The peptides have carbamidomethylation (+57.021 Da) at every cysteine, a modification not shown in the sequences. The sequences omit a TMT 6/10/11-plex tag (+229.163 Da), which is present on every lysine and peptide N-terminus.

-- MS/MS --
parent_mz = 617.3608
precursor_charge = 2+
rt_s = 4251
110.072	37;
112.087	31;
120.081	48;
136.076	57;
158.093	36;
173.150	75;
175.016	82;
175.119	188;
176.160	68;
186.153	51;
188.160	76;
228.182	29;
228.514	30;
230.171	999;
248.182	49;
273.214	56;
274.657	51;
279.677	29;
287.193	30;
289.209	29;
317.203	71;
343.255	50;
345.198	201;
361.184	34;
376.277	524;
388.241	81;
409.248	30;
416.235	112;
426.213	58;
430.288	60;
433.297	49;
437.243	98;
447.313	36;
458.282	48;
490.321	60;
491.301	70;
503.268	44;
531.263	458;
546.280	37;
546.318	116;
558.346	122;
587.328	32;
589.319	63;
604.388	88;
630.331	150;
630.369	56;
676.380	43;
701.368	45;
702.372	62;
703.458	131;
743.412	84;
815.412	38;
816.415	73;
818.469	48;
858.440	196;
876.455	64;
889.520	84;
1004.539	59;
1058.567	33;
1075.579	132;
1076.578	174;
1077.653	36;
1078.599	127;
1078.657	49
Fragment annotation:
mz,ion
376.28,y1
491.30,y2
604.39,y3
703.46,y4
889.52,y6
345.20,b1
416.24,b2
531.26,b3
630.33,b4
743.41,b5
858.44,b6
317.20,a1
388.24,a2
503.27,a3
230.17,cleaved tag
First choice: DADVLDK (99%)
Modified residues: only the fixed ones
Error: +4.2 ppm
Explained intensity: 52%
Bonds covered: 6 of 6
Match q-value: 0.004
Order not fixed by the main ion series: none

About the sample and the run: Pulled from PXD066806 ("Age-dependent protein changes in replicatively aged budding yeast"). Sample organism: Saccharomyces cerevisiae. Sample conditions: strain: BY4743 (diploid); material: isolated nuclei. The proteins were cleaved with trypsin. MS used: Q Exactive.